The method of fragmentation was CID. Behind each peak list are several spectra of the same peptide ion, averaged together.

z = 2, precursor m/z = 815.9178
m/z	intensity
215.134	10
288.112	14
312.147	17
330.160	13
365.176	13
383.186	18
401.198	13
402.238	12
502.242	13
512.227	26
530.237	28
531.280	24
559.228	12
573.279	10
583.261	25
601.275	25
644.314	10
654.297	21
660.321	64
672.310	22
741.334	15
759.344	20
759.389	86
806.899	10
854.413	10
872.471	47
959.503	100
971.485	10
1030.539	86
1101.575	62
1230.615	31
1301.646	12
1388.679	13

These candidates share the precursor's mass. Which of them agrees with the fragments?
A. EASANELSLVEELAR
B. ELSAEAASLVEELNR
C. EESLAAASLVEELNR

Answer B: ELSAEAASLVEELNR.

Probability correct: 99%
Peaks accounted for: 215.134 a_2 | 288.112 internal SAE | 312.147 b_3-H2O | 330.160 b_3 | 383.186 b_4-H2O | 401.198 b_4 | 402.238 y_3 | 502.242 a_5 | 512.227 b_5-H2O | 530.237 b_5 | 531.280 y_4 | 573.279 a_6 | 583.261 b_6-H2O | 601.275 b_6 | 644.314 a_7 | 654.297 b_7-H2O | 660.321 y_5 | 672.310 b_7 | 741.334 b_8-H2O | 759.344 b_8 | 759.389 y_6 | 806.899 precursor-H2O^2+ | 854.413 b_9-H2O | 872.471 y_7 | 959.503 y_8 | 971.485 b_10 | 1030.539 y_9 | 1101.575 y_10 | 1230.615 y_11 | 1301.646 y_12 | 1388.679 y_13